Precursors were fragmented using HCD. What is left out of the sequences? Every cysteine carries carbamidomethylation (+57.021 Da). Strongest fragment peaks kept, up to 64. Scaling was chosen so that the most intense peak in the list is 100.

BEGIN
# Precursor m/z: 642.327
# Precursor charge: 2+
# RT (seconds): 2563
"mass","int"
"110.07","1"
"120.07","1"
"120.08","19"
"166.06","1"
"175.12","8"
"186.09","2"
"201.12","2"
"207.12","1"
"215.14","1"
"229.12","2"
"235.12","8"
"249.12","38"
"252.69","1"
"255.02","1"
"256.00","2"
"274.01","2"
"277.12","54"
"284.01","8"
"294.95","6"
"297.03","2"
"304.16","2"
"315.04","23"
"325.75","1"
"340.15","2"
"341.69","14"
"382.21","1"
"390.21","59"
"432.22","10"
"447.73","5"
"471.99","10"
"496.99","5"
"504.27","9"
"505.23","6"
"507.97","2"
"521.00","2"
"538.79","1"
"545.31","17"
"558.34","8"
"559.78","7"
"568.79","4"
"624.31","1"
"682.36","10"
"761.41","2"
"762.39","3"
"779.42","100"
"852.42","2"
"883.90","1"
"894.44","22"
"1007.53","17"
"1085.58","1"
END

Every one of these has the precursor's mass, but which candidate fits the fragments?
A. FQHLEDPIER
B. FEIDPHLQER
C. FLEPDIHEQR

FEIDPHLQER, labeled B.

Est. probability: 0.99
Peaks accounted for:
110.07,immonium H
120.08,immonium F
175.12,y1
201.12,internal ID-28
207.12,internal PH-28
229.12,internal ID
235.12,internal PH
249.12,a2
277.12,b2
304.16,y2
341.69,y5^2
390.21,y6^2
432.22,y3
447.73,y7^2
504.27,y8^2
505.23,b4
545.31,y4
559.78,y9-18^2
568.79,y9^2
682.36,y5
761.41,y6-18
762.39,y6-17
779.42,y6
852.42,b7
894.44,y7
1007.53,y8